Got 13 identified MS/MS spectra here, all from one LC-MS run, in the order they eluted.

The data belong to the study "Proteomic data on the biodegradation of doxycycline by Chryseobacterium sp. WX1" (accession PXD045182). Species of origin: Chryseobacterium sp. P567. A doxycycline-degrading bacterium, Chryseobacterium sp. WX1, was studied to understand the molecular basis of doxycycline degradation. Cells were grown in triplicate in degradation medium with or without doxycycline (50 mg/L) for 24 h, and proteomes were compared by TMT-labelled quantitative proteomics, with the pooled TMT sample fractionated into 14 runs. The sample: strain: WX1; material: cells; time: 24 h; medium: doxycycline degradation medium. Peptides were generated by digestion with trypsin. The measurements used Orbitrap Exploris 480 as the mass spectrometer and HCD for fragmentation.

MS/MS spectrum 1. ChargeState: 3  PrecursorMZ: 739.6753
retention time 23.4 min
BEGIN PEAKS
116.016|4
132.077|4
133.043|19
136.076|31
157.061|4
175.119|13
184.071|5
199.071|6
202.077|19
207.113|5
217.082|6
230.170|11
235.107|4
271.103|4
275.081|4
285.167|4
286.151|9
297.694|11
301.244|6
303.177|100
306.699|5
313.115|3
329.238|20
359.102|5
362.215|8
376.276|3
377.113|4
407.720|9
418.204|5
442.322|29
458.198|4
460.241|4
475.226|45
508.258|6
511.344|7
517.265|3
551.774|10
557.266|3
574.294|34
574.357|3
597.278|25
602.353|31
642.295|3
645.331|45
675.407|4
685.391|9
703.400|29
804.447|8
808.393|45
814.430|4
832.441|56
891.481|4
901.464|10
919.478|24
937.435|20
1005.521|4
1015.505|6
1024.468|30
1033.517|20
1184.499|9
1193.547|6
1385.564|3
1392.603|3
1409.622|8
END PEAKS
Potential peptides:
1. (+229.16)-VIC(+57.02)TESNC(+57.02)SEYAVGDQR, 0.99
Mods: a TMT 6/10/11-plex tag on the N-terminus, carbamidomethylation on C3 and carbamidomethylation on C8
Error: -0.0 ppm
Precursor neutral mass: 2216.004 Da
Fragment matches:
imm. C(cam)	133.043
imm. Y	136.076
y1	175.119
internal ES-H2O	199.071
internal YA-CO	207.113
internal ES	217.082
intact tag	230.170
internal YA	235.107
internal NC(+57.02)	275.081
y2-H2O	285.167
y2-NH3	286.151
a1	301.244
y2	303.177
b1	329.238
internal C(+57.02)SE-H2O	359.102
internal C(+57.02)SE	377.113
y3	418.204
b2	442.322
y4-NH3	458.198
y4	475.226
y5-NH3	557.266
y5	574.294
a3	574.357
b3	602.353
y6	645.331
a4	675.407
b4-H2O	685.391
b4	703.400
a5	804.447
y7	808.393
b5-H2O	814.430
b5	832.441
a6	891.481
b6-H2O	901.464
b6	919.478
y8	937.435
a7	1005.521
b7-H2O	1015.505
y9	1024.468
b7	1033.517
y10	1184.499
b8	1193.547
y12	1385.564
b10-NH3	1392.603
b10	1409.622

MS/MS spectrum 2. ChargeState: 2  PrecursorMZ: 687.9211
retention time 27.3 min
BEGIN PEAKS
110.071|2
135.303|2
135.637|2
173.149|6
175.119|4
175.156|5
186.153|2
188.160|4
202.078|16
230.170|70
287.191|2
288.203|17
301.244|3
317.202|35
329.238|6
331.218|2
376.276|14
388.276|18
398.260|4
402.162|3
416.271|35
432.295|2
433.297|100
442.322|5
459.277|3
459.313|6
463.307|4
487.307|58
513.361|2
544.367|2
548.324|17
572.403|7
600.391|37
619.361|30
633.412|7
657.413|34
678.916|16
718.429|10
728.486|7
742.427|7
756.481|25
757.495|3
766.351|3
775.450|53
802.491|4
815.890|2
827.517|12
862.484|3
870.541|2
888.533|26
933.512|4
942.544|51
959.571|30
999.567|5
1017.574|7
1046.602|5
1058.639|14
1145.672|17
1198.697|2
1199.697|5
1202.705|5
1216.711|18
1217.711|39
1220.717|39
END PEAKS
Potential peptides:
1. (+229.16)-VLANDGISK(+229.16), 0.90
Mods: a TMT 6/10/11-plex tag on the N-terminus and a TMT 6/10/11-plex tag on K9
Error: -0.6 ppm
Precursor neutral mass: 1373.828 Da
Fragment matches:
intact tag	230.170
a1	301.244
b1	329.238
y1	376.276
b2	442.322
y2	463.307
b3	513.361
y4	633.412
prec-H2O²⁺	678.916
b5	742.427
y6	862.484
y7	933.512
b8	999.567
y8	1046.602

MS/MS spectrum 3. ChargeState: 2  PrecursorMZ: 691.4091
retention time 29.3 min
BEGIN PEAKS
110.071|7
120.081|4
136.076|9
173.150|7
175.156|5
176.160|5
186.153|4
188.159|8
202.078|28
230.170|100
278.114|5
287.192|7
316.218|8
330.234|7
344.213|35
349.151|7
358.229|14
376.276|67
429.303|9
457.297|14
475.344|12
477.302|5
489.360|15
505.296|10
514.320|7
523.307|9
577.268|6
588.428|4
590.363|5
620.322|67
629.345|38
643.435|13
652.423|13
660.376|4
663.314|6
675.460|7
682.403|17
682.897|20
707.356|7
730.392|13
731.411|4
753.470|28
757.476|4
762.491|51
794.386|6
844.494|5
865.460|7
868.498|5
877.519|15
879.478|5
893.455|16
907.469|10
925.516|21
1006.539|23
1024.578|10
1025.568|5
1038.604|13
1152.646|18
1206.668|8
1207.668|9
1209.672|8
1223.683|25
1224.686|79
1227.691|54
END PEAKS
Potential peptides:
1. (+229.16)-NLGDTYLK(+229.16), 0.99
Mods: a TMT 6/10/11-plex tag on the N-terminus and a TMT 6/10/11-plex tag on K8
Error: +1.3 ppm
Precursor neutral mass: 1380.804 Da
Fragment matches:
imm. Y	136.076
intact tag	230.170
a1	316.218
b1	344.213
y1	376.276
a2	429.303
b2	457.297
y2	489.360
b3	514.320
b4	629.345
y3	652.423
prec-H2O²⁺	682.403
prec-NH3²⁺	682.897
b5	730.392
y4	753.470
a6	865.460
y5	868.498
b6	893.455
y6	925.516
b7	1006.539
y7	1038.604

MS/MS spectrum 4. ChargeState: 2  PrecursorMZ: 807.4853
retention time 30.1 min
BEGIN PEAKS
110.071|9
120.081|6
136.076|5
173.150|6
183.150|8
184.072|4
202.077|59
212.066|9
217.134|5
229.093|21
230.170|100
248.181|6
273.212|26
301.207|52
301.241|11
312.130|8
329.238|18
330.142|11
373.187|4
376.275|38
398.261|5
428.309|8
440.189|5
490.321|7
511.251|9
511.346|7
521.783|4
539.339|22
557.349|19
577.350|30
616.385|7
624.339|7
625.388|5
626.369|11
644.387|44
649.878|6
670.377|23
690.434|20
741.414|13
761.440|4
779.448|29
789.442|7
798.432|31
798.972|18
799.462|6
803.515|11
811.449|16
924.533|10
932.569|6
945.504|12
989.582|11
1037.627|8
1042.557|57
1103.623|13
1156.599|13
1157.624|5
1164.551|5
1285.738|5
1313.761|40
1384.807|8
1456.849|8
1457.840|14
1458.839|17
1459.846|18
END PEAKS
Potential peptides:
1. (+229.16)-APINGEIISNK(+229.16), 0.99
Mods: a TMT 6/10/11-plex tag on the N-terminus and a TMT 6/10/11-plex tag on K11
Error: +0.4 ppm
Precursor neutral mass: 1612.956 Da
Fragment matches:
intact tag	230.170
a1	273.212
b1	301.207
y1	376.275
b2	398.261
y2	490.321
internal PINGE	511.251
b3	511.346
y3	577.350
internal PINGEI	624.339
b4	625.388
y4	690.434
prec-NH3²⁺	798.972
y5	803.515
b6	811.449
b7	924.533
y6	932.569
y7	989.582
b8	1037.627
y8	1103.623
y10	1313.761

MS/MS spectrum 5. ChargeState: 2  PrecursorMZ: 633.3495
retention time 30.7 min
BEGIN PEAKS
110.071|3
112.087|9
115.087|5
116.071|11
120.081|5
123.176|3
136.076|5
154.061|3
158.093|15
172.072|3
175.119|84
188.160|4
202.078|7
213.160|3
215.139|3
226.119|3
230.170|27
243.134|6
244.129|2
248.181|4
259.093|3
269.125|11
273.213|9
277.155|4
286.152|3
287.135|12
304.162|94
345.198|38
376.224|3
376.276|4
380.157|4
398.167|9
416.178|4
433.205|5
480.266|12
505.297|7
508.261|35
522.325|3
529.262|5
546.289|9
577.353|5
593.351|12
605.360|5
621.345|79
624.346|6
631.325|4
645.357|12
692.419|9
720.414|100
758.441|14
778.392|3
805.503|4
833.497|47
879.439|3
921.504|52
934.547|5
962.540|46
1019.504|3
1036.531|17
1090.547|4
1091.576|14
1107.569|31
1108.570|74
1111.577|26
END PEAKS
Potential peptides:
1. (+229.16)-DYLVLEER, 0.99
Mods: a TMT 6/10/11-plex tag on the N-terminus
Error: -1.7 ppm
Precursor neutral mass: 1264.684 Da
Fragment matches:
imm. R-NH3	112.087
imm. Y	136.076
y1-NH3	158.093
y1	175.119
internal LV	213.160
internal LE-CO	215.139
intact tag	230.170
internal LE	243.134
internal EE	259.093
internal YL	277.155
y2-H2O	286.152
y2-NH3	287.135
y2	304.162
b1	345.198
internal YLV	376.224
y3-NH3	416.178
y3	433.205
a2	480.266
b2	508.261
y4-NH3	529.262
y4	546.289
a3	593.351
b3	621.345
prec-H2O²⁺	624.346
y5	645.357
a4	692.419
b4	720.414
y6	758.441
a5	805.503
b5	833.497
y7	921.504
a6	934.547
b6	962.540
b7	1091.576

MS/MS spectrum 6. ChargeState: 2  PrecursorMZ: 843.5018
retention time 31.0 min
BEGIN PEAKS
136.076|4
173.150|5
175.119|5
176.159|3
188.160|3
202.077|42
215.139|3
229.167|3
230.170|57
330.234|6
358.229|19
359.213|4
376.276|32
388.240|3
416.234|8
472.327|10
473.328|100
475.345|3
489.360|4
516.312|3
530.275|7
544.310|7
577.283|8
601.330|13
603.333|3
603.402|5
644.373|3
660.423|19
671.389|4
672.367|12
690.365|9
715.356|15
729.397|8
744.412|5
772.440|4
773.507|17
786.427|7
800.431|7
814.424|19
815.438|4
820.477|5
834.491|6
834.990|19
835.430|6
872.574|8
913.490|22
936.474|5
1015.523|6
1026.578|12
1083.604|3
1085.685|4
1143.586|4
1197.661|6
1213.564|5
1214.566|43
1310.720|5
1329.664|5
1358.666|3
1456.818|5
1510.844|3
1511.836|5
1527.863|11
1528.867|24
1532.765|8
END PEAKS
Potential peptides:
1. (+229.16)-GENANVVIGNIK(+229.16), 0.99
Mods: a TMT 6/10/11-plex tag on the N-terminus and a TMT 6/10/11-plex tag on K12
Error: +0.8 ppm
Precursor neutral mass: 1684.989 Da
Fragment matches:
intact tag	230.170
y1	376.276
a2	388.240
b2	416.234
y2	489.360
b3	530.275
y3	603.402
y4	660.423
b5	715.356
y5	773.507
a6	786.427
b6	814.424
prec-H2O²⁺	834.491
prec-NH3²⁺	834.990
y6	872.574
b7	913.490
b8	1026.578
b9	1083.604
y8	1085.685
b11	1310.720

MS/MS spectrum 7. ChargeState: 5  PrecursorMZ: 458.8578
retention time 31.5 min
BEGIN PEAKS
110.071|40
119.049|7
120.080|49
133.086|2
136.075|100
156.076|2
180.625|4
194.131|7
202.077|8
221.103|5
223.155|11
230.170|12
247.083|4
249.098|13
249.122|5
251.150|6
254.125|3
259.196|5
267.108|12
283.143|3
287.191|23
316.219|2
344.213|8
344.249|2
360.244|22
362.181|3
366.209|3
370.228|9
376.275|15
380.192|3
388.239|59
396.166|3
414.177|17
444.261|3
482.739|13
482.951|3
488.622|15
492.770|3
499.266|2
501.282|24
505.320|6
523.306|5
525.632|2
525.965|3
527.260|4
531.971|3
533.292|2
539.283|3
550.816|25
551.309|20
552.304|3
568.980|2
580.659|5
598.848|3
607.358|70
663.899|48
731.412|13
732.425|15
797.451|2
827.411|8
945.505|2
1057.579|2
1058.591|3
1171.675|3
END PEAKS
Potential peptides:
1. (+229.16)-GTYFEHILVNRPEEK(+229.16), 0.99
Mods: a TMT 6/10/11-plex tag on the N-terminus and a TMT 6/10/11-plex tag on K15
Error: +0.1 ppm
Precursor neutral mass: 2289.253 Da
Fragment matches:
imm. H	110.071
imm. F	120.080
imm. Y	136.075
internal HI-CO	223.155
intact tag	230.170
internal EH-H2O	249.098
internal HI	251.150
a1	259.196
internal EH	267.108
b1	287.191
a2	360.244
internal EHI-H2O	362.181
y4²⁺	366.209
b2-H2O	370.228
y1	376.275
internal EHI	380.192
b2	388.239
internal FEH-H2O	396.166
internal FEH	414.177
y5²⁺	444.261
b6²⁺	482.739
y10³⁺	488.622
y6-NH3²⁺	492.770
y6²⁺	501.282
y2	505.320
a3	523.306
internal FEHI	527.260
b3-H2O	533.292
b7²⁺	539.283
y7²⁺	550.816
y12³⁺	580.659
y8-NH3²⁺	598.848
y8²⁺	607.358
y9²⁺	663.899
y4	731.412
y10²⁺	732.425
b5	827.411

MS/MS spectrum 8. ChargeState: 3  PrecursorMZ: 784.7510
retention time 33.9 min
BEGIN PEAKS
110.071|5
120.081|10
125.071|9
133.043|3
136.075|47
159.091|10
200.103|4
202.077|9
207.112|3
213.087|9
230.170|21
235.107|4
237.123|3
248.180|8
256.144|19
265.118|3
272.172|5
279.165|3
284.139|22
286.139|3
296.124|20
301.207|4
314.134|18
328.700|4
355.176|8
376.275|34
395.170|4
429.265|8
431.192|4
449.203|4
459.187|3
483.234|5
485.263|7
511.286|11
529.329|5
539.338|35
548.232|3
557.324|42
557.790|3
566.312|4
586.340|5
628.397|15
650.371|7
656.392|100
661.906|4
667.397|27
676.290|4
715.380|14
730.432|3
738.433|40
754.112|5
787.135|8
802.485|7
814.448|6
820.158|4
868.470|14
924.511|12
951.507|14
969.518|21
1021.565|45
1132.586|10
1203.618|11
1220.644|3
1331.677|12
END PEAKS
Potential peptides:
1. (+229.16)-AQQVPDTYAQPWAQYK(+229.16), 0.99
Mods: a TMT 6/10/11-plex tag on the N-terminus and a TMT 6/10/11-plex tag on K16
Error: -0.2 ppm
Precursor neutral mass: 2351.231 Da
Fragment matches:
imm. Y	136.075
imm. W	159.091
internal AQ	200.103
internal YA-CO	207.112
internal PD	213.087
intact tag	230.170
internal YA	235.107
internal TY-CO	237.123
internal PW-CO	256.144
internal TY	265.118
internal PW	284.139
internal PDT-H2O	296.124
b1	301.207
internal PDT	314.134
internal PWA	355.176
y1	376.275
b2	429.265
internal AQPW	483.234
y6²⁺	511.286
a3	529.329
y2	539.338
internal PDTYA	548.232
b3	557.324
a4	628.397
y3-NH3	650.371
b4	656.392
y3	667.397
internal PDTYAQ	676.290
y4	738.433
b6	868.470
y5	924.511
b7-H2O	951.507
b7	969.518
y6	1021.565
b8	1132.586
b9	1203.618
b10	1331.677

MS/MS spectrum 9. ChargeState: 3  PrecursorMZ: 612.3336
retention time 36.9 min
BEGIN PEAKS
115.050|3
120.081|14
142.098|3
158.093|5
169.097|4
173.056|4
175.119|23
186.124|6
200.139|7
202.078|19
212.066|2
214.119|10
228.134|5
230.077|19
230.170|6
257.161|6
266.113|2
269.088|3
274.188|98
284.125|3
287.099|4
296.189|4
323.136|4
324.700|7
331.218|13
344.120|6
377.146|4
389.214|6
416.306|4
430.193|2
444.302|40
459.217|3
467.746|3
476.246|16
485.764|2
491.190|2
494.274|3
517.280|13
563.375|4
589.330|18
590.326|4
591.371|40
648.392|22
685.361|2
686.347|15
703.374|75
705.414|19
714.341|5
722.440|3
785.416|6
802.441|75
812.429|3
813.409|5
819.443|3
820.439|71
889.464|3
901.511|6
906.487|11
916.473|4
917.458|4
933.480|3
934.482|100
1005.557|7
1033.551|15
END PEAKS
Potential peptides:
1. (+229.16)-TIFGGDNVVNLSDVR, 0.99
Mods: a TMT 6/10/11-plex tag on the N-terminus
Error: +0.1 ppm
Precursor neutral mass: 1833.979 Da
Fragment matches:
internal GG	115.050
imm. F	120.081
y1-NH3	158.093
internal GD	173.056
y1	175.119
internal NV-CO	186.124
internal NL-CO	200.139
internal NV	214.119
internal NL	228.134
internal DN	230.077
intact tag	230.170
y2-NH3	257.161
y2	274.188
internal GDN	287.099
b1	331.218
internal GGDN	344.120
internal FGGD	377.146
y3	389.214
a2	416.306
internal NLSD	430.193
b2	444.302
y4-NH3	459.217
y4	476.246
a3	563.375
y5	589.330
b3	591.371
b4	648.392
y6-H2O	685.361
y6-NH3	686.347
y6	703.374
b5	705.414
y7-NH3	785.416
y7	802.441
b6	820.439
y8	901.511
a7	906.487
b7-H2O	916.473
b7-NH3	917.458
b7	934.482
a8	1005.557
b8	1033.551

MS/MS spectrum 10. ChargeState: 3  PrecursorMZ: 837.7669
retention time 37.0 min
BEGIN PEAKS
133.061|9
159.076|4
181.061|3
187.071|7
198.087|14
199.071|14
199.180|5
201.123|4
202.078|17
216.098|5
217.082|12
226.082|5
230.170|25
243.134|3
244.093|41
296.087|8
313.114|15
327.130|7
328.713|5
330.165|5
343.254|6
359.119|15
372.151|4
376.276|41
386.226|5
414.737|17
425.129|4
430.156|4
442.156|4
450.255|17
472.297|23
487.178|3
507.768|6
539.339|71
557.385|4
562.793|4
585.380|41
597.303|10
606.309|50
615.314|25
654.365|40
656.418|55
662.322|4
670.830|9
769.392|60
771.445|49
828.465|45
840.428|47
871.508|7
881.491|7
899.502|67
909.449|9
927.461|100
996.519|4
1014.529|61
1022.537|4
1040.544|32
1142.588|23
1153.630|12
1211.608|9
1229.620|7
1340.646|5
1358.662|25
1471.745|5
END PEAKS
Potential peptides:
1. (+229.16)-LEIADGADQSELLSADDYK(+229.16), 0.99
Mods: a TMT 6/10/11-plex tag on the N-terminus and a TMT 6/10/11-plex tag on K19
Error: -0.2 ppm
Precursor neutral mass: 2510.279 Da
Fragment matches:
internal SA	159.076
internal AD	187.071
internal QS-H2O	198.087
internal SE-H2O	199.071
internal LS	201.123
internal QS	216.098
internal SE	217.082
intact tag	230.170
internal EI	243.134
internal DQ	244.093
internal SEL	330.165
b1	343.254
internal DGAD	359.119
internal GADQ	372.151
y1	376.276
b2	472.297
y2	539.339
a3	557.385
b3	585.380
y3	654.365
b4	656.418
y4	769.392
b5	771.445
b6	828.465
y5	840.428
a7	871.508
b7-H2O	881.491
b7	899.502
y6-H2O	909.449
y6	927.461
b8-H2O	996.519
b8	1014.529
y7-H2O	1022.537
y7	1040.544
b9	1142.588
y8	1153.630
b10-H2O	1211.608
b10	1229.620
b11-H2O	1340.646
b11	1358.662
b12	1471.745

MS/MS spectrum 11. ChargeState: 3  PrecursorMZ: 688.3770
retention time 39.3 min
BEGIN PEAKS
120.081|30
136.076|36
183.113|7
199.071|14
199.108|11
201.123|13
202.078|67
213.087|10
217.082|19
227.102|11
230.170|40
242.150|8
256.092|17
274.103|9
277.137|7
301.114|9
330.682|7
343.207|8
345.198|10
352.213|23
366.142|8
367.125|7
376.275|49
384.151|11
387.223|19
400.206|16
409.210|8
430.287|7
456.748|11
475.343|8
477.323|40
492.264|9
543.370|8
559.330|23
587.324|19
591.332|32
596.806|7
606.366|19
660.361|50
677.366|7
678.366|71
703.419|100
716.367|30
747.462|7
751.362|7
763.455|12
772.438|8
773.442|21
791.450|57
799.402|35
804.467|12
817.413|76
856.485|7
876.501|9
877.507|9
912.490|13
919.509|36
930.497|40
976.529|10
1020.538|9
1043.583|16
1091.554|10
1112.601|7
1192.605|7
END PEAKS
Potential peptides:
1. (+229.16)-DELETILSETPETK(+229.16), 0.99
Mods: a TMT 6/10/11-plex tag on the N-terminus and a TMT 6/10/11-plex tag on K14
Error: +0.2 ppm
Precursor neutral mass: 2062.109 Da
Fragment matches:
internal LS-H2O	183.113
internal SE-H2O	199.071
internal TP	199.108
internal LS	201.123
internal SE	217.082
internal PE	227.102
intact tag	230.170
y4-H2O²⁺	343.207
b1	345.198
y4²⁺	352.213
y1	376.275
y2	477.323
a3	559.330
b3	587.324
y3	606.366
y4	703.419
b4	716.367
b5-H2O	799.402
y5	804.467
b5	817.413
b6-H2O	912.490
b6	930.497
y7	1020.538
b7	1043.583
b8-H2O	1112.601

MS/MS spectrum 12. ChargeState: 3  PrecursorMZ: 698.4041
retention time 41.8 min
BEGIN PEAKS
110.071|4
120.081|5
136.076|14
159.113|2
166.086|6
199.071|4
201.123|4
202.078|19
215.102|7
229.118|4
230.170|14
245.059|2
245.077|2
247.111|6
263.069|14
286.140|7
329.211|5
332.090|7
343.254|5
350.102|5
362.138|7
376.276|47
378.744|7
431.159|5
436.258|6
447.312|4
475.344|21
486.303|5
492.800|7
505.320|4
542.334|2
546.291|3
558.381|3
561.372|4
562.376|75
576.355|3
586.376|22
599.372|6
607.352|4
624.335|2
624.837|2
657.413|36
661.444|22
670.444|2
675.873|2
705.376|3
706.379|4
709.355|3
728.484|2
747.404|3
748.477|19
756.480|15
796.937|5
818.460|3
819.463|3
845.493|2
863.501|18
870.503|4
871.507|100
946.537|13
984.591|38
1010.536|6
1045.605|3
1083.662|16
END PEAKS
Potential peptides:
1. (+229.16)-LSGVAVDIVM(+15.99)DSVSVK(+229.16), 0.99
Mods: a TMT 6/10/11-plex tag on the N-terminus, oxidation on M10 and a TMT 6/10/11-plex tag on K16
Error: +2.4 ppm
Precursor neutral mass: 2092.190 Da
Fragment matches:
internal DI-CO	201.123
internal VD	215.102
internal DI	229.118
intact tag	230.170
internal VM(+15.99)	247.111
internal M(+15.99)D	263.069
internal AVD	286.140
internal M(+15.99)DS-H2O	332.090
b1	343.254
internal M(+15.99)DS	350.102
internal VM(+15.99)D	362.138
y1	376.276
y2	475.344
a4	558.381
y3	562.376
b4	586.376
b5	657.413
y4	661.444
a6	728.484
y5	748.477
b6	756.480
y6-H2O	845.493
y6	863.501
b7	871.507
y7-CH4SO	946.537
b8	984.591
y7	1010.536
y8-CH4SO	1045.605
b9	1083.662

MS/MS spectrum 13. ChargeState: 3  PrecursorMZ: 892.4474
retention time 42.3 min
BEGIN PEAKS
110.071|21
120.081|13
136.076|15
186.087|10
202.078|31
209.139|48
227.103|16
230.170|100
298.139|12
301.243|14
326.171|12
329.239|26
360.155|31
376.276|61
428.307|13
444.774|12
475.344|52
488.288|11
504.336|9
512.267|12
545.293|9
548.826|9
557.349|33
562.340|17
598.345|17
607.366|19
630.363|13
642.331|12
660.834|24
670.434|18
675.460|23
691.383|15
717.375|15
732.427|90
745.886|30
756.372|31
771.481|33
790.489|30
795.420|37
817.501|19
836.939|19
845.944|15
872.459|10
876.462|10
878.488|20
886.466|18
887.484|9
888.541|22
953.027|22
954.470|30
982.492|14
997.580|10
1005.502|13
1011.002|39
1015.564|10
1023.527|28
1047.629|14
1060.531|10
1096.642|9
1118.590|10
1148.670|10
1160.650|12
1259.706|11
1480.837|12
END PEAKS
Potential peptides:
1. (+229.16)-DAPENPTPFDMIIENAEGEK(+229.16), 0.90
Mods: a TMT 6/10/11-plex tag on the N-terminus and a TMT 6/10/11-plex tag on K20
Error: +0.1 ppm
Precursor neutral mass: 2674.320 Da
Fragment matches:
imm. F	120.081
intact tag	230.170
y1	376.276
y2-NH3	488.288
y3	562.340
b4	642.331
y4	691.383
b5	756.372
y6	876.462
b7	954.470
y7	1005.502
y8	1118.590